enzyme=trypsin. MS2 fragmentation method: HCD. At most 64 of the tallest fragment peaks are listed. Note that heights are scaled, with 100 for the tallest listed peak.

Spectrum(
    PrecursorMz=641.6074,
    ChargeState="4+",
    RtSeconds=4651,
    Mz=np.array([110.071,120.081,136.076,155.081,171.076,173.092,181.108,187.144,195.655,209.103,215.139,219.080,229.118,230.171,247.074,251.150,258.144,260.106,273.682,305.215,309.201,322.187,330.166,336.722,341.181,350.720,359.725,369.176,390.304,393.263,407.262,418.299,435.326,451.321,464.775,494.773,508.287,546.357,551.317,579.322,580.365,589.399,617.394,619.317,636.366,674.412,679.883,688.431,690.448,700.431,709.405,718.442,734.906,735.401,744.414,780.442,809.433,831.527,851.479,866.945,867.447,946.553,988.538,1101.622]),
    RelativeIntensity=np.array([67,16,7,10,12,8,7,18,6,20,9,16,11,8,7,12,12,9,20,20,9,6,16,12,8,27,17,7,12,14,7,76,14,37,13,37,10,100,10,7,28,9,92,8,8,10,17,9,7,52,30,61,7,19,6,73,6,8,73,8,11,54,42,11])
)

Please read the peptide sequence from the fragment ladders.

Neutral mass 2562.400 Da (precursor m/z 641.6074, 4+).

y series, C-terminal residue first, counted from water plus a proton (19.018):
y1 451.321: +432.303 = K(+304.21)
y2 580.365: +129.044 = E
y3 709.405: +129.040 = E
y4 780.442: +71.037 = A
y5 851.479: +71.037 = A
y6 988.538: +137.059 = H
y7 1101.622: +113.084 = L/I
Last y -> MH+ (whole peptide): 1461.79 = an unread stretch

b series, read from the N-terminus, beginning at a proton (1.007):
b1 418.299: +417.292 = L/I with the terminal +304.21
b2 546.357: +128.058 = Q
b3 617.394: +71.037 = A
b4 718.442: +101.048 = T
b5 831.527: +113.085 = L/I
b6 946.553: +115.026 = D

Between the cleavages of b 946.553 and y 1101.622, by the precursor mass: 516.24 = an unread stretch

What the steps support is [TMTpro]-LQATLD[516.24 Da]LHAAEEK[TMTpro]; they leave the rest open. I and L are not distinguished.

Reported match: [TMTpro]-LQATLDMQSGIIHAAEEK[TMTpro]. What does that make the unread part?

Gap 516.24 -> MQSGI (516.237)
The whole peptide comes to 2562.397 Da, against 2562.400 measured.

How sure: 0.99
Interpreted peaks: 451.321 = y1 | 580.365 = y2 | 709.405 = y3 | 780.442 = y4 | 851.479 = y5 | 988.538 = y6 | 494.773 = y6++ | 1101.622 = y7 | 551.317 = y7++ | 636.366 = y9++ | 679.883 = y10++ | 809.433 = y12++ | 866.945 = y13++ | 418.299 = b1 | 546.357 = b2 | 617.394 = b3 | 718.442 = b4 | 831.527 = b5 | 946.553 = b6 | 734.906 = y11-H2O++ | 735.401 = y11-NH3++ | 700.431 = b4-H2O | 390.304 = a1 | 589.399 = a3 | 690.448 = a4 | 155.081 = internal AT-H2O | 173.092 = internal AT | 181.108 = internal HA-CO | 187.144 = internal TL-CO | 209.103 = internal HA | 215.139 = internal TL | 219.080 = internal DM-CO | 229.118 = internal LD | 247.074 = internal DM | 251.150 = internal IH | 258.144 = internal SGI | 260.106 = internal MQ | 322.187 = internal IHA | 330.166 = internal TLD | 110.071 = immonium H | 305.215 = intact tag | 867.447 = y13++ isotope